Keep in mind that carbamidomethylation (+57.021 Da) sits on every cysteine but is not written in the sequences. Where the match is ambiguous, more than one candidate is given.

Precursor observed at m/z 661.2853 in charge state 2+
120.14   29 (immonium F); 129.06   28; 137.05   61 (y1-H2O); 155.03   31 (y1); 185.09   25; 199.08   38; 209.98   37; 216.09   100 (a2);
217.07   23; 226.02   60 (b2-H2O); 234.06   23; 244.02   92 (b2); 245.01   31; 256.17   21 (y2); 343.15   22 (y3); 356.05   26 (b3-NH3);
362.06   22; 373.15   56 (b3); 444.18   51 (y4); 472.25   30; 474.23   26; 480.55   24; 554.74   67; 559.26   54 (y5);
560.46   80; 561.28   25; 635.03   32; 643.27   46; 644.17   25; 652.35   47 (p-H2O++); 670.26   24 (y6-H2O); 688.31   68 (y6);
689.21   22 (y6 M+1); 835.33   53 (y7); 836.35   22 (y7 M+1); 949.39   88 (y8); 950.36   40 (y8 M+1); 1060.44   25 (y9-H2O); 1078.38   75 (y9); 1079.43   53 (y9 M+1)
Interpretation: NEENFEDTSTK(+8) 99%
Mods: a heavy SILAC label on K11
Calculated monoisotopic mass: 1320.5561 Da
Mass error: -0.0 ppm
Intensity explained: 66%
Bonds covered: 9 of 10
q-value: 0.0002
Source protein: Membrane-anchored lipid-binding protein YSP2 (YSP2, Q06681)
Position in protein: 1253-1263
Organism: Saccharomyces cerevisiae

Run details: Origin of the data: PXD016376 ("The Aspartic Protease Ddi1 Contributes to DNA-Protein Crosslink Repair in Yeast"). Species sampled: Saccharomyces cerevisiae. Conditions of this sample: material: chromatin fraction. Digestion of the proteins employed trypsin. Mass spectrometer Orbitrap Fusion, fragmentation HCD. Low-resolution MS/MS; allow 0.5 m/z on fragment masses.